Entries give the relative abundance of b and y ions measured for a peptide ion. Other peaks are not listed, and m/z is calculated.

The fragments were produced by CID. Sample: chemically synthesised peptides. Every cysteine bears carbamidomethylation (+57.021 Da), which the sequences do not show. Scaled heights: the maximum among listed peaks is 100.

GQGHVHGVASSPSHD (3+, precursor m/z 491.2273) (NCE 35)
186.09(3.0%) "b2"
228.10(1.0%) "y4²⁺"
271.10(2.0%) "y2"
308.65(6.0%) "b6²⁺"
315.13(1.0%) "y6²⁺"
337.16(8.0%) "b7²⁺"
358.14(3.0%) "y3"
380.17(2.0%) "b4"
386.70(49.0%) "b8²⁺"
400.18(3.0%) "y8²⁺"
422.21(36.0%) "b9²⁺"
428.69(11.0%) "y9²⁺"
455.19(24.0%) "y4"
465.73(13.0%) "b10²⁺"
479.24(51.0%) "b5"
509.25(8.0%) "b11²⁺"
542.22(12.0%) "y5"
546.76(3.0%) "y11²⁺"
601.29(9.0%) "b13²⁺"
615.29(8.0%) "y12²⁺"
616.30(8.0%) "b6"
629.25(25.0%) "y6"
643.80(100.0%) "y13²⁺"
669.82(1.0%) "b14²⁺"
673.32(3.0%) "b7"
700.29(38.0%) "y7"
772.38(1.0%) "b8"
799.36(2.0%) "y8"
843.42(1.0%) "b9"
856.38(5.0%) "y9"

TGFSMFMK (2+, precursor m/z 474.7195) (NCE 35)
147.11(6.0%) "y1"
159.08(23.0%) "b2"
278.15(7.0%) "y2"
278.63(3.0%) "y4²⁺"
306.14(25.0%) "b3"
393.18(8.0%) "b4"
395.68(36.0%) "y6²⁺"
424.20(4.0%) "y7²⁺"
425.22(17.0%) "y3"
524.22(2.0%) "b5"
556.26(18.0%) "y4"
643.29(96.0%) "y5"
671.29(7.0%) "b6"
790.36(100.0%) "y6"
802.33(15.0%) "b7"
847.38(19.0%) "y7"

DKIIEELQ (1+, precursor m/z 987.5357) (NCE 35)
357.21(3.0%) "b3"
470.30(7.0%) "b4"
518.25(3.0%) "y4"
599.34(12.0%) "b5"
631.33(5.0%) "y5"
728.38(33.0%) "b6"
744.41(2.0%) "y6"
841.47(100.0%) "b7"
872.51(9.0%) "y7"

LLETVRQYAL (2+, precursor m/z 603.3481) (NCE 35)
203.14(4.0%) "y2"
227.18(5.0%) "b2"
356.22(3.0%) "b3"
366.20(2.0%) "y3"
457.27(2.0%) "b4"
490.26(6.0%) "y8²⁺"
494.26(3.0%) "y4"
502.28(14.0%) "b8²⁺"
537.80(100.0%) "b9²⁺"
546.81(2.0%) "y9²⁺"
556.33(4.0%) "b5"
650.36(13.0%) "y5"
712.44(6.0%) "b6"
749.43(4.0%) "y6"
840.49(7.0%) "b7"
850.48(10.0%) "y7"
979.52(17.0%) "y8"
1003.56(18.0%) "b8"
1074.59(7.0%) "b9"

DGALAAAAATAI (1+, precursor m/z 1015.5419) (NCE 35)
428.21(5.4%) "b5"
499.25(3.6%) "b6"
570.29(10.7%) "b7"
641.33(19.6%) "b8"
712.36(35.7%) "b9"
813.41(39.3%) "b10"
884.45(100.0%) "b11"

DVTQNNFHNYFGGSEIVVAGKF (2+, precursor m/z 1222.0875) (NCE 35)
351.20(8.0%) "y3"
422.24(42.0%) "y4"
444.21(2.0%) "b4"
521.31(53.0%) "y5"
558.25(5.0%) "b5"
605.83(6.0%) "y12²⁺"
620.38(42.0%) "y6"
672.29(8.0%) "b6"
687.36(2.0%) "y13²⁺"
690.80(8.0%) "b11²⁺"
719.31(2.0%) "b12²⁺"
733.46(23.0%) "y7"
744.38(2.0%) "y14²⁺"
747.82(5.0%) "b13²⁺"
791.34(8.0%) "b14²⁺"
812.91(5.0%) "y15²⁺"
819.36(15.0%) "b7"
855.86(14.0%) "b15²⁺"
862.50(13.0%) "y8"
886.44(10.0%) "y16²⁺"
912.40(17.0%) "b16²⁺"
943.47(10.0%) "y17²⁺"
949.54(14.0%) "y9"
956.42(57.0%) "b8"
961.94(13.0%) "b17²⁺"
1000.49(13.0%) "y18²⁺"
1006.56(28.0%) "y10"
1011.47(11.0%) "b18²⁺"
1046.99(12.0%) "b19²⁺"
1063.58(83.0%) "y11"
1064.52(60.0%) "y19²⁺"
1070.46(60.0%) "b9"
1075.50(8.0%) "b20²⁺"
1115.04(80.0%) "y20²⁺"
1139.55(8.0%) "b21²⁺"
1164.57(79.0%) "y21²⁺"
1210.65(16.0%) "y12"
1233.53(63.0%) "b10"
1373.71(52.0%) "y13"
1380.60(100.0%) "b11"
1437.62(27.0%) "b12"
1487.75(75.0%) "y14"
1494.64(17.0%) "b13"
1581.67(10.0%) "b14"
1624.81(68.0%) "y15"
1710.71(31.0%) "b15"
1771.88(18.0%) "y16"
1823.80(51.0%) "b16"
1885.92(9.0%) "y17"
1922.87(79.0%) "b17"
1999.97(4.0%) "y18"

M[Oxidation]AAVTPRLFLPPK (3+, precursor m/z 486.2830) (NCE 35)
219.08(16.3%) "b2"
227.65(4.7%) "y4²⁺"
244.17(4.7%) "y2"
290.12(9.3%) "b3"
341.22(11.6%) "y3"
357.73(4.7%) "y6²⁺"
372.20(4.7%) "b7²⁺"
389.19(4.7%) "b4"
454.30(4.7%) "y4"
502.27(2.3%) "b9²⁺"
534.83(32.6%) "y9²⁺"
558.82(4.7%) "b10²⁺"
584.37(67.4%) "y10²⁺"
619.88(100.0%) "y11²⁺"
655.40(27.9%) "y12²⁺"

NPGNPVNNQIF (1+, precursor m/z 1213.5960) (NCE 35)
383.17(2.0%) "b4"
579.29(13.0%) "b6"
635.31(4.0%) "y5"
693.33(16.0%) "b7"
807.37(7.0%) "b8"
831.44(80.0%) "y7"
935.43(20.0%) "b9"
945.48(17.0%) "y8"
1002.50(25.0%) "y9"
1048.52(82.0%) "b10"
1099.55(100.0%) "y10"

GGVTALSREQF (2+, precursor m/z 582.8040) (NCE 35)
166.09(1.0%) "y1"
214.12(2.0%) "b3"
294.14(9.0%) "y2"
315.17(7.0%) "b4"
371.71(2.0%) "b8²⁺"
386.20(18.0%) "b5"
390.21(1.0%) "y6²⁺"
423.19(7.0%) "y3"
425.72(2.0%) "y7²⁺"
436.24(13.0%) "b9²⁺"
476.25(12.0%) "y8²⁺"
499.29(37.0%) "b6"
500.26(100.0%) "b10²⁺"
525.78(4.0%) "y9²⁺"
554.29(4.0%) "y10²⁺"
586.32(1.0%) "b7"
666.32(52.0%) "y5"
742.42(34.0%) "b8"
779.40(37.0%) "y6"
850.44(15.0%) "y7"
871.46(34.0%) "b9"
951.49(9.0%) "y8"
999.52(17.0%) "b10"

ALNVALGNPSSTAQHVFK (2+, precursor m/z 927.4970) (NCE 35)
294.18(5.1%) "y2"
299.17(5.1%) "b3"
393.25(5.1%) "y3"
398.24(8.5%) "b4"
469.28(16.9%) "b5"
530.31(11.9%) "y4"
551.29(3.4%) "y10²⁺"
582.36(18.6%) "b6"
639.38(8.5%) "b7"
658.37(5.1%) "y5"
693.36(6.8%) "y13²⁺"
729.40(22.0%) "y6"
731.38(1.7%) "b15²⁺"
753.43(16.9%) "b8"
830.45(5.1%) "y7"
917.48(5.1%) "y8"
1004.52(3.4%) "y9"
1101.57(100.0%) "y10"
1215.61(11.9%) "y11"
1272.63(32.2%) "y12"
1385.72(10.2%) "y13"
1456.75(5.1%) "y14"
1461.74(1.7%) "b15"
1560.81(5.1%) "b16"

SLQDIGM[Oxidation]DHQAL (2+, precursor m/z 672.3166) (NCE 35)
201.12(3.0%) "b2"
329.18(8.0%) "b3"
444.21(24.0%) "b4"
450.72(1.0%) "y8²⁺"
468.26(7.0%) "y4"
507.22(6.0%) "b9²⁺"
557.29(33.0%) "b5"
571.25(7.0%) "b10²⁺"
572.26(83.0%) "y10²⁺"
583.28(13.0%) "y5"
606.77(70.0%) "b11²⁺"
614.31(5.0%) "b6"
628.80(4.0%) "y11²⁺"
730.32(9.0%) "y6"
761.35(4.0%) "b7"
787.34(100.0%) "y7"
876.38(2.0%) "b8"
900.42(26.0%) "y8"
1013.44(3.0%) "b9"
1015.45(35.0%) "y9"
1141.49(2.0%) "b10"
1143.51(7.0%) "y10"

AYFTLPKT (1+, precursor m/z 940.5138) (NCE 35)
345.21(100.0%) "y3"
382.18(7.7%) "b3"
458.30(15.4%) "y4"
483.22(29.7%) "b4"
559.34(22.0%) "y5"
596.31(35.2%) "b5"
693.36(4.4%) "b6"
706.41(18.7%) "y6"
821.46(19.8%) "b7"
869.48(2.2%) "y7"

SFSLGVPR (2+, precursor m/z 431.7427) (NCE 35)
175.12(4.0%) "y1"
235.11(37.0%) "b2"
272.17(36.0%) "y2"
314.69(6.0%) "y6²⁺"
322.14(15.0%) "b3"
371.24(12.0%) "y3"
388.23(2.0%) "y7²⁺"
428.26(6.0%) "y4"
492.25(4.0%) "b5"
541.35(20.0%) "y5"
591.31(13.0%) "b6"
628.38(100.0%) "y6"